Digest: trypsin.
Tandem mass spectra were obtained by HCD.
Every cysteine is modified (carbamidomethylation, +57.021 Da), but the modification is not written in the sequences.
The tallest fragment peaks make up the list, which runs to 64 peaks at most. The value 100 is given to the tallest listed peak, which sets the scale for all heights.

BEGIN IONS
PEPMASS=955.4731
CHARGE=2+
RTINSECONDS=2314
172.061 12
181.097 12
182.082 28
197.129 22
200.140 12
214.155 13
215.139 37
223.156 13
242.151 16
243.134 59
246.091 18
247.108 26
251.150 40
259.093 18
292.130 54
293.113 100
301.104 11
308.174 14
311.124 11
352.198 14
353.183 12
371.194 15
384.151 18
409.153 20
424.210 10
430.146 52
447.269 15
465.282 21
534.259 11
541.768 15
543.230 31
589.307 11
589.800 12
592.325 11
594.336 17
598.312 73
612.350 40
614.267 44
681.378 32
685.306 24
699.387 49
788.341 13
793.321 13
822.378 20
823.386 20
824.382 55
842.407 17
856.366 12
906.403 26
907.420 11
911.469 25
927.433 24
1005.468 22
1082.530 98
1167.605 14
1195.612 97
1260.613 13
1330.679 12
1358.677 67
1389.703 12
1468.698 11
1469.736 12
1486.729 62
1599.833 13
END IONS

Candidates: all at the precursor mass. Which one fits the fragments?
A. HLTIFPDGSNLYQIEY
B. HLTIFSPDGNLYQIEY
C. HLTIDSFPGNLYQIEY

B, that is, HLTIFSPDGNLYQIEY. For the b and y ions, the match counts are 14 for A, 16 for B and 14 for C.

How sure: 0.99
Explained peaks:
293.113,y2-H2O+
1082.530,b10+
1195.612,b11+
598.312,b11++
1358.677,b12+
1486.729,b13+
243.134,int(IE)
292.130,int(YQ)
699.387,b6+
612.350,b5+
251.150,b2+
215.139,int(LT)
681.378,b6-H2O+
182.082,y1+
911.469,b8+
197.129,int(LT-H2O)
465.282,b4+
384.151,int(PDGN)
594.336,b5-H2O+
242.151,int(QI)
541.768,b10++
371.194,int(QIE)
447.269,b4-H2O+
352.198,b3+
214.155,int(QI-CO)
223.156,a2+
1599.833,b14+
589.800,b11-NH3++
1330.679,a12+
353.183,int(QIE-H2O)
311.124,y2+
534.259,y4-H2O+
589.307,b11-H2O++
424.210,y3+